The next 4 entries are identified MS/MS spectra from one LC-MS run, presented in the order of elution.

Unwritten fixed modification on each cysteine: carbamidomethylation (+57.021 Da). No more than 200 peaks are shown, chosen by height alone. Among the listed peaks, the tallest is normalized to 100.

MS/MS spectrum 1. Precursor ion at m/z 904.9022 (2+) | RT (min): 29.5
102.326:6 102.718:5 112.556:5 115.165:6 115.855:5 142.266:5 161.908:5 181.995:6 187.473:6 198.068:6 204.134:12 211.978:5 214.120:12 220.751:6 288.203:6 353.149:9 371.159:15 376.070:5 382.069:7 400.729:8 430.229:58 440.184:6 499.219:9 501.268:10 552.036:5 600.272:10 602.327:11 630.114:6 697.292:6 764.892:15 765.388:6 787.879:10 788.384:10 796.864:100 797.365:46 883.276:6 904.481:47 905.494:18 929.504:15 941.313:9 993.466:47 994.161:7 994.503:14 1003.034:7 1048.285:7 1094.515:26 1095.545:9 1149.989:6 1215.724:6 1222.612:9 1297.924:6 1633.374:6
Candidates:
1. ESPGSEQTPFM[Oxidation]TAPEGK | 90%
Mods: oxidation on M11; Precursor mass error: -2.0 ppm; Share of listed intensity explained: 47%; Protein's organism: Homo sapiens
Ion assignments: {"796.864": "y15²⁺", "430.229": "y4", "993.466": "y9", "797.365": "y15²⁺ isotope", "1094.515": "y10", "371.159": "b4", "204.134": "y2", "501.268": "y5", "353.149": "b4-H2O"}

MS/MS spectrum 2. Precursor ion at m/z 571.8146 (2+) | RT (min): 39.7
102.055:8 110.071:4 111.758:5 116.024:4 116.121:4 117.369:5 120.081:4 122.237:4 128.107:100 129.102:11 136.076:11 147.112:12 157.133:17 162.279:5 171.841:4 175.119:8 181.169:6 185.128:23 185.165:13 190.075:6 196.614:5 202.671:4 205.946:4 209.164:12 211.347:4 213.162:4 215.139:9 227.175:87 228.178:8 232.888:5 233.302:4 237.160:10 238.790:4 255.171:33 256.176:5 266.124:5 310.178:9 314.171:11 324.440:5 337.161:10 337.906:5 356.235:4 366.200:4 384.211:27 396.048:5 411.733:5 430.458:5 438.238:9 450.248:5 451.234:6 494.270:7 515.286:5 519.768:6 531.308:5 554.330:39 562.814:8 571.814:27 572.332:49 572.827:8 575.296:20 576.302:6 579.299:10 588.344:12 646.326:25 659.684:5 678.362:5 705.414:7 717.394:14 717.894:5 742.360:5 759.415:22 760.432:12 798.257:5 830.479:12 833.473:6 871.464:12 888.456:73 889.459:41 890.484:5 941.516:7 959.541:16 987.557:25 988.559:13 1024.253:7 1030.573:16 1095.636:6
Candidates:
1. [Acetyl]-LVELAHQYK | 99%
Mods: acetylation on the N-terminus; Precursor mass error: +1.3 ppm; Share of listed intensity explained: 58%; Protein's organism: Homo sapiens
Ion assignments: {"128.107": "a1", "227.175": "a2", "888.456": "y7", "889.459": "y7 isotope", "255.171": "b2", "384.211": "b3", "571.814": "precursor²⁺", "646.326": "y5", "185.128": "internal LA", "759.415": "y6", "575.296": "y4", "157.133": "internal LA-CO", "147.112": "y1", "314.171": "internal ELA", "129.102": "y1-H2O", "136.076": "imm. Y", "337.161": "internal AHQ", "237.160": "b2-H2O", "438.238": "y3", "310.178": "y2", "102.055": "imm. E", "228.178": "a2 isotope", "562.814": "precursor-H2O²⁺", "494.270": "y8²⁺", "576.302": "y4 isotope", "451.234": "internal ELAH", "450.248": "internal LAHQ", "266.124": "internal HQ", "256.176": "b2 isotope", "366.200": "b3-H2O", "110.071": "imm. H"}

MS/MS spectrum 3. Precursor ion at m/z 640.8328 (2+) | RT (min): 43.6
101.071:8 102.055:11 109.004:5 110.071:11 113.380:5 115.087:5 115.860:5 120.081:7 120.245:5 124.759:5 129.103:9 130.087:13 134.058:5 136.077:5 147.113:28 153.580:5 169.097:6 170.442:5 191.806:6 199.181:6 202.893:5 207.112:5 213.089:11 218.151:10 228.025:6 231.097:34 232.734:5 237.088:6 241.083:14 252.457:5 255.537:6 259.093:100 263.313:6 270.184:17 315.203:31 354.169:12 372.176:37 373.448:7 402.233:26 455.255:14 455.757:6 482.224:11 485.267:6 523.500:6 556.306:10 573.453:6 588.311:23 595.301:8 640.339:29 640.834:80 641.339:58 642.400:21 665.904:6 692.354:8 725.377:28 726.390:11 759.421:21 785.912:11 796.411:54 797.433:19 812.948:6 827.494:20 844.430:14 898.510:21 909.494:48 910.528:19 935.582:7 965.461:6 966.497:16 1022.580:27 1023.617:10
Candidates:
1. [Acetyl]-SEILAHWSPAK | 99%
Mods: acetylation on the N-terminus; Precursor mass error: -3.9 ppm; Share of listed intensity explained: 62%; Protein's organism: Homo sapiens
Ion assignments: {"259.093": "b2", "640.834": "precursor²⁺", "641.339": "precursor²⁺ isotope", "796.411": "y7", "909.494": "y8", "372.176": "b3", "231.097": "a2", "315.203": "y3", "147.113": "y1", "725.377": "y6", "1022.580": "y9", "402.233": "y4", "588.311": "y5", "455.255": "y8²⁺", "241.083": "b2-H2O", "130.087": "y1-NH3", "354.169": "b3-H2O", "110.071": "imm. H", "102.055": "a1", "218.151": "y2", "556.306": "b5", "129.103": "y1-H2O", "169.097": "internal PA", "455.757": "y8²⁺ isotope", "485.267": "b4"}

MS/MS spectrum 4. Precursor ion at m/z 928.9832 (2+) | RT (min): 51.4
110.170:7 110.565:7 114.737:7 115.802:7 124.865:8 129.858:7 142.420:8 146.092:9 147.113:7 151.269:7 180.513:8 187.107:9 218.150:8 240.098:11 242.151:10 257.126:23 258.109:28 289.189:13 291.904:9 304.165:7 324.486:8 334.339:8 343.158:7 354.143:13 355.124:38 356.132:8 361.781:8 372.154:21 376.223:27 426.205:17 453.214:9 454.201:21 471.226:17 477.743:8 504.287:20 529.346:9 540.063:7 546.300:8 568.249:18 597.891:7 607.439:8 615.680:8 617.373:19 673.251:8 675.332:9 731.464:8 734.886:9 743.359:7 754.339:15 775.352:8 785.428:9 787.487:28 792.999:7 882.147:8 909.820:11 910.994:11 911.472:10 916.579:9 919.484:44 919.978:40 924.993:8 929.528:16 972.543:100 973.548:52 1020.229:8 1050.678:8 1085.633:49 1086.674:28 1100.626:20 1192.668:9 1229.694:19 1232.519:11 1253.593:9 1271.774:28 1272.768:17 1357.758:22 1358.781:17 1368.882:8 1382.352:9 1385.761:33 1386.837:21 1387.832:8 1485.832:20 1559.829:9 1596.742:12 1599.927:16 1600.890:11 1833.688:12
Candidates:
1. QQDVNWLGQGLIQSAAK picked at isotope +1 | 90%
Mods: none; Share of listed intensity explained: 46%; Protein's organism: Homo sapiens
Ion assignments: {"972.543": "y10", "973.548": "y10 isotope", "1085.633": "y11", "919.484": "precursor-H2O²⁺", "919.978": "precursor-H2O²⁺ isotope", "355.124": "b3-NH3", "1385.761": "y13", "787.487": "y8", "376.223": "y4", "257.126": "b2", "454.201": "b4-NH3", "372.154": "b3", "504.287": "y5", "617.373": "y6", "568.249": "b5-NH3", "471.226": "b4", "289.189": "y3", "354.143": "b3-H2O", "240.098": "b2-NH3", "453.214": "b4-H2O", "218.150": "y2", "147.113": "y1"}

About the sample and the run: The sample was taken from Homo sapiens. Proteins were digested with trypsin. Ion dissociation was performed by HCD.